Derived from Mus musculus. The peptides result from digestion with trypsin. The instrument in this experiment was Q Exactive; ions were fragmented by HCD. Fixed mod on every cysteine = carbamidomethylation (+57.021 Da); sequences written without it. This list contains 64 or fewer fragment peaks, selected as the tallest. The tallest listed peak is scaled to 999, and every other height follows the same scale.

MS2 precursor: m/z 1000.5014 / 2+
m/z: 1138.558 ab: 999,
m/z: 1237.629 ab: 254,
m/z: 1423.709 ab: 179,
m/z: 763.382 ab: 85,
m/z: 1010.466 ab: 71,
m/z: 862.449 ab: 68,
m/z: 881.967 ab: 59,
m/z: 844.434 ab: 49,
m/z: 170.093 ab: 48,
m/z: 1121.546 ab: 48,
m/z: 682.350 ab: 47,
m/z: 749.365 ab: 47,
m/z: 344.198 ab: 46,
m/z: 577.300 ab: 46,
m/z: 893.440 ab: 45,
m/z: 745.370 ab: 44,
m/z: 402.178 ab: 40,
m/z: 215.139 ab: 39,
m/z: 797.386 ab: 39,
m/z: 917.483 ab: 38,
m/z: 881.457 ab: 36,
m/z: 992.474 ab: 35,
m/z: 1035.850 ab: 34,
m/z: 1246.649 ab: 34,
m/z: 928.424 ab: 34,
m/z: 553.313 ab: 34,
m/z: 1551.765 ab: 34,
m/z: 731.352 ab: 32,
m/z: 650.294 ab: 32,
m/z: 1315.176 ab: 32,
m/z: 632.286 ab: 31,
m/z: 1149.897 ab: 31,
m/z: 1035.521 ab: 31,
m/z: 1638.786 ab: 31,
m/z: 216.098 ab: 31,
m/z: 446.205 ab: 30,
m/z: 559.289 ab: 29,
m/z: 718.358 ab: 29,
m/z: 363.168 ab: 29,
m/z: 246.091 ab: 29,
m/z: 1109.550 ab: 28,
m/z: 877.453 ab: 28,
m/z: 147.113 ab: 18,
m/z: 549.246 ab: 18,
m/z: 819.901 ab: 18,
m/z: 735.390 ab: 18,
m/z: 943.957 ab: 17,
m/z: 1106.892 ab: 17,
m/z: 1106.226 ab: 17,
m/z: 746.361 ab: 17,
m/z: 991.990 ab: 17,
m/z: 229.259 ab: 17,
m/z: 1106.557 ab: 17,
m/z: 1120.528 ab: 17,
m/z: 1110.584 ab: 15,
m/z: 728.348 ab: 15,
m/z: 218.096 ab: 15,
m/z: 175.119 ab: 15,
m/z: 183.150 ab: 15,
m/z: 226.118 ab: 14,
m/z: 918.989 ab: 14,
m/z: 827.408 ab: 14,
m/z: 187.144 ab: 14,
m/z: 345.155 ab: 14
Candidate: ITFSQWVPLMDESYRK, 99%
Modified residues: none
Protein match: Bifunctional epoxide hydrolase 2 (Ephx2, P34914)
Fragment assignments: y1 at 147.11, a2 at 187.14, b2 at 215.14, int SQ at 216.10, b3-H2O at 344.20, int FSQ-H2O at 345.16, int FSQ at 363.17, int SQW at 402.18, int FSQW at 549.25, y4 at 553.31, b5-H2O at 559.29, b5 at 577.30, y5 at 682.35, a6 at 735.39, b6-H2O at 745.37, b6-NH3 at 746.36, b6 at 763.38, y6 at 797.39, y13 2+ at 819.90, b7-H2O at 844.43, b7 at 862.45, y14 2+ at 893.44, y7 at 928.42, y15 2+ at 943.96, p-NH3 2+ at 991.99, y9-NH3 at 1121.55, y9 at 1138.56, y10 at 1237.63, y11 at 1423.71, y12 at 1551.77, y13 at 1638.79